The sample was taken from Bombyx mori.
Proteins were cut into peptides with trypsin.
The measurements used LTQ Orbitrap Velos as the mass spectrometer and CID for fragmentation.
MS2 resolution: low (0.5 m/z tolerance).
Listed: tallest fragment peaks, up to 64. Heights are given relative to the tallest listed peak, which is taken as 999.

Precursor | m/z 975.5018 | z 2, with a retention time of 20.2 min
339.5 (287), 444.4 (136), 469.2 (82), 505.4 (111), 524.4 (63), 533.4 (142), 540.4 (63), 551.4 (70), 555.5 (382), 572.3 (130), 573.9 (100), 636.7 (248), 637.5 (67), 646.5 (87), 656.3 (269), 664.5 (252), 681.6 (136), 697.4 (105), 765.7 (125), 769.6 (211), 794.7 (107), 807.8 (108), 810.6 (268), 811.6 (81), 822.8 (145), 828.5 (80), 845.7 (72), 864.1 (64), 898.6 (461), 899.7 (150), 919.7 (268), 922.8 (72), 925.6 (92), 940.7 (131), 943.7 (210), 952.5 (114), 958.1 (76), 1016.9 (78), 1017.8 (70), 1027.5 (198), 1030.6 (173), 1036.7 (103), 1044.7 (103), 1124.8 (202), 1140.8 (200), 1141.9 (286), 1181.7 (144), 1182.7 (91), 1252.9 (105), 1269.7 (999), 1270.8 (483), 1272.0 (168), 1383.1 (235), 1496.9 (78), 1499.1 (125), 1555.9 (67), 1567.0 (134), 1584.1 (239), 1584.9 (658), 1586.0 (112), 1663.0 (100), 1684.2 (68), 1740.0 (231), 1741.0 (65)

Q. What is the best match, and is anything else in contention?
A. LPGVSNIELEELTC[Carbamidomethyl]TFK (confident, 99%)

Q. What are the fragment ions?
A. a4 at 339.5, a6 at 540.4, b6-NH3 at 551.4, y4 at 555.5, y5 at 656.3, b7-NH3 at 664.5, b7 at 681.6, y6 at 769.6, b8 at 810.6, b8 isotope at 811.6, y7 at 898.6, y7 isotope at 899.7, y8 at 1027.5, y9 at 1140.8, b11 at 1181.7, b11 isotope at 1182.7, y10 at 1269.7, y10 isotope at 1270.8, y11 at 1383.1, y12 at 1496.9, b14 at 1555.9, y13 at 1584.1, y15 at 1740.0, y15 isotope at 1741.0

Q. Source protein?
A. Agenet-like domain-containing protein (A0A8R2LVM1), residues 255 to 271 (not unique: other genes encoding it, 5).